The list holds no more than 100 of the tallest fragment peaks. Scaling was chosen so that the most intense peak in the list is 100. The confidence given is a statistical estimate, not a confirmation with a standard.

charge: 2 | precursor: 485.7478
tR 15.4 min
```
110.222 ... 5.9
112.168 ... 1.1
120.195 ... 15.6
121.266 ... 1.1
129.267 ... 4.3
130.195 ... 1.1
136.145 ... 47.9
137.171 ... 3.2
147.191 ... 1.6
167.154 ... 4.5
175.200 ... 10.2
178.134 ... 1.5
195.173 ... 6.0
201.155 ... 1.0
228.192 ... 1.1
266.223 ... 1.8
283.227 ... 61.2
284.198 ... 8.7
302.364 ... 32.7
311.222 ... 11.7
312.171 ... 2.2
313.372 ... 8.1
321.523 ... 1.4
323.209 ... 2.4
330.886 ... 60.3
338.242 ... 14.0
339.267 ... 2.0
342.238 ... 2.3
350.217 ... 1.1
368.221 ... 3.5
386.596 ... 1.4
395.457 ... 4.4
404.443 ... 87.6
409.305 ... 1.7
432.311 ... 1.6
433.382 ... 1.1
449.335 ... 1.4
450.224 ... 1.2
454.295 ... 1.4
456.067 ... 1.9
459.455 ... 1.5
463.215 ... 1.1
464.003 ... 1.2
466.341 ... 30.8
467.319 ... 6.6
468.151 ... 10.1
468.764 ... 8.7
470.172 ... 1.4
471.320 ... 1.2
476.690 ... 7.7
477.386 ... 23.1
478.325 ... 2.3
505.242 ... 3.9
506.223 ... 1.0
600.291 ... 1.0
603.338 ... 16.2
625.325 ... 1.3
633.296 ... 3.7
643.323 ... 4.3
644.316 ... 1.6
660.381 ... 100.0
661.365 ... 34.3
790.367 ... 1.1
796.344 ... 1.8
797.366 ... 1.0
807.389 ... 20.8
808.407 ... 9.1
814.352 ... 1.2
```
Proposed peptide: YFGHKYR, 0.60
Precursor neutral mass: 969.481 Da
Peak identities:
y4: 603.338
y5-NH3: 643.323

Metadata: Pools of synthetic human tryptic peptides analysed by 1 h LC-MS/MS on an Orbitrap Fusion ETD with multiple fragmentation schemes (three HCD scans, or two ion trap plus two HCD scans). Recorded for this sample: run type: standard. MS2 fragmentation method: HCD. The sample consists of synthetic peptides.